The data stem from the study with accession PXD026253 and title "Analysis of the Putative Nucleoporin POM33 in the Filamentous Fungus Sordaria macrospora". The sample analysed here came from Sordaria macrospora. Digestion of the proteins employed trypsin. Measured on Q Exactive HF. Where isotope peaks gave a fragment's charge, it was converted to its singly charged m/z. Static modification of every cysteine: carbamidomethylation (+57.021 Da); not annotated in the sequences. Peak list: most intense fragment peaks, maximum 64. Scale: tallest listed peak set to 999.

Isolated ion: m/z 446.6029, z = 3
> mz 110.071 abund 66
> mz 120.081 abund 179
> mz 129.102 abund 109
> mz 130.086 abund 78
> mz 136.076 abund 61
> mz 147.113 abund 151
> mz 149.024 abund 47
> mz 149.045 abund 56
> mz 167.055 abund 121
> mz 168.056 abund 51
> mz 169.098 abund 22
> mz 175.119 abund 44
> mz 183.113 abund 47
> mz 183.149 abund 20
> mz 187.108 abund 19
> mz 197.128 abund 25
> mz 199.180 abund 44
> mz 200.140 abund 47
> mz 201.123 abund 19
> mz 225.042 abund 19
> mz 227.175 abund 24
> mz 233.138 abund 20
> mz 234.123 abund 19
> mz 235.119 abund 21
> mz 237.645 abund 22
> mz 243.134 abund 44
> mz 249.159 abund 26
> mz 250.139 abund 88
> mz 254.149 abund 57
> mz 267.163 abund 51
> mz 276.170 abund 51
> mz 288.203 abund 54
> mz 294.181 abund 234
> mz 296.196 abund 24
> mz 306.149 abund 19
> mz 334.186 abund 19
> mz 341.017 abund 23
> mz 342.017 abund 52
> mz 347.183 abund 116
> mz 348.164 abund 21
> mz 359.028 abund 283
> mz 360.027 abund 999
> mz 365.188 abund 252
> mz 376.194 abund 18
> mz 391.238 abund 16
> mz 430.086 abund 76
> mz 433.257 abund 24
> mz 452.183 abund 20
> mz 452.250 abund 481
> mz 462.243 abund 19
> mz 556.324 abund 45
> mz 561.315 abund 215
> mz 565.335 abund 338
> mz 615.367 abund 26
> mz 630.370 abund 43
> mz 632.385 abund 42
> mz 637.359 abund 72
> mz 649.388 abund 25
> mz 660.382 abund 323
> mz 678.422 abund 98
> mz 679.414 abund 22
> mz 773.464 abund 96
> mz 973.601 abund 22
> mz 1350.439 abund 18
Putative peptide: NIHPVVIISAFK
Assignment confidence: 0.99
Mods: none
Chemical formula: C64H104N16O15
Explained intensity: 50%
Bonds covered: 8 of 11
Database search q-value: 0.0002
Source protein: T-complex protein 1 subunit gamma (SMACR_02519, A0A8S8ZL63)
Residues whose order the peaks leave open: N1-P4
Annotation:
* 147.113 = y1
* 294.181 = y2
* 183.113 = y3(2+)
* 452.250 = y4
* 565.335 = y5
* 678.422 = y6
* 462.243 = b4
* 561.315 = b5
* 660.382 = b6
* 773.464 = b7
* 129.102 = y1-H2O
* 130.086 = y1-NH3
* 276.170 = y2-H2O
* 347.183 = b3-H2O
* 348.164 = b3-NH3
* 200.140 = a2
* 632.385 = a6
* 197.128 = int(PV)
* 199.180 = int(II-CO)
* 201.123 = int(IS)
* 227.175 = int(II)
* 235.119 = int(HP)
* 296.196 = int(PVV)
* 334.186 = int(HPV)
* 433.257 = int(HPVV)
* 110.071 = imm H
* 120.081 = imm F